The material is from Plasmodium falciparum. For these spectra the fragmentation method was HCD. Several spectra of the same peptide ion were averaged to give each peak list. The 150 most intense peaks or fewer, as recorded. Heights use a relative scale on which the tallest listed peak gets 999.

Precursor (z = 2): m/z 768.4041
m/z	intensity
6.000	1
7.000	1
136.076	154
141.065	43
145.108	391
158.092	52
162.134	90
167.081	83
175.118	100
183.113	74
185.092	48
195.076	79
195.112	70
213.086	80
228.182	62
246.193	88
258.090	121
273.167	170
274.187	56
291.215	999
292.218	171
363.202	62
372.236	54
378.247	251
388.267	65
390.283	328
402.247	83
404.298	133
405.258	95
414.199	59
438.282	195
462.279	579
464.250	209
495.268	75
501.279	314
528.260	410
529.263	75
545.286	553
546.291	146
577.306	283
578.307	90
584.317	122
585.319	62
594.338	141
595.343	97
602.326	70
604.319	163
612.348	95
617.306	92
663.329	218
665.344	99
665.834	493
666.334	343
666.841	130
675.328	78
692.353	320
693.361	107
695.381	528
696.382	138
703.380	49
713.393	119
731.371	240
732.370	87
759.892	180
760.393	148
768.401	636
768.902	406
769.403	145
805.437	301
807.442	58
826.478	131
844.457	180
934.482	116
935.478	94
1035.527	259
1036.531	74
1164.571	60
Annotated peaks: y1 +R (175.12) | y4 +PC[Carbamidomethyl]L (545.29) | y5 +F (692.35) | y6 +L (805.44) | y7 +E (934.48) | y8 +T (1035.53) | y9 +E (1164.57) | b1 +[iTRAQ4plex]-Q (273.17) | b2 +V (372.24) | b3 +E (501.28) | b4 +T (602.33) | b5 +E (731.37) | b6 +L (844.46) | y1-NH3 (158.09) | y4-NH3 (528.26) | y5-NH3 (675.33) | b4-H2O (584.32) | a5 (703.38) | parent-NH3++ (759.89) | parent++ (768.40) | whole tag (145.11) | y4-NH3 13C (529.26) | y4 13C (546.29) | b4-H2O 13C (585.32) | y5 13C (693.36) | b5 13C (732.37) | parent-NH3++ 13C (760.39) | parent++ 13C (768.90) | parent++ 13C2 (769.40) | y7 13C (935.48) | y8 13C (1036.53)
Interpretation: [iTRAQ4plex]-QVETELFPC[Carbamidomethyl]LR
Estimated confidence: 0.99
Other possibilities: nothing close
Modifications: an iTRAQ 4-plex tag on the N-terminus and carbamidomethylation on C9 | Calculated mass: 1534.7935 Da | Explained intensity: 44% | Backbone bonds with an ion: 8 of 10 | Order not fixed by the main ion series: P8-L10